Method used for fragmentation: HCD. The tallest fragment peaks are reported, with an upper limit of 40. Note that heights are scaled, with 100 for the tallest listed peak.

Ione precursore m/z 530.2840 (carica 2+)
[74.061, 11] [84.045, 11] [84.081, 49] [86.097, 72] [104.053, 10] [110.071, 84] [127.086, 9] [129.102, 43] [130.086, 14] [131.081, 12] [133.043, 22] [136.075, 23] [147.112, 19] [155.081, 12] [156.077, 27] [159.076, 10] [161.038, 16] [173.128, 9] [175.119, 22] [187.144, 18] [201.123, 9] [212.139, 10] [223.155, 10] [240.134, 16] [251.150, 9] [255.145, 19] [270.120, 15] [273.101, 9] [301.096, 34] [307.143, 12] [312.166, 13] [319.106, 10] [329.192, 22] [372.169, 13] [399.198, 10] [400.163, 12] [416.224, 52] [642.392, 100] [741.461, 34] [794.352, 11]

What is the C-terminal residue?
R (arginine).

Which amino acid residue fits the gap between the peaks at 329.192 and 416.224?
The distance between the peaks is 87.032, which fits the residue mass of serine (S), 87.032.

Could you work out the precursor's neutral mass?
Multiplying (m/z − 1.00728) by 2 gives a neutral mass of 1058.553 Da.

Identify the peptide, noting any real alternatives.
* C[Carbamidomethyl]GTVLLSGPR | 99%

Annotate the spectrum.
imm. T at 74.061; imm. L/I at 86.097; GP-28 internal at 127.086; GT-28 internal at 131.081; a1 at 133.043; GP internal at 155.081; GT internal at 159.076; TV-28 internal at 173.128; y1 at 175.119; TV internal at 201.123; y2-17 at 255.145; b3-18 at 301.096; y3-17 at 312.166; b3 at 319.106; y3 at 329.192; y4-17 at 399.198; b4-18 at 400.163; y4 at 416.224; y6 at 642.392; y7 at 741.461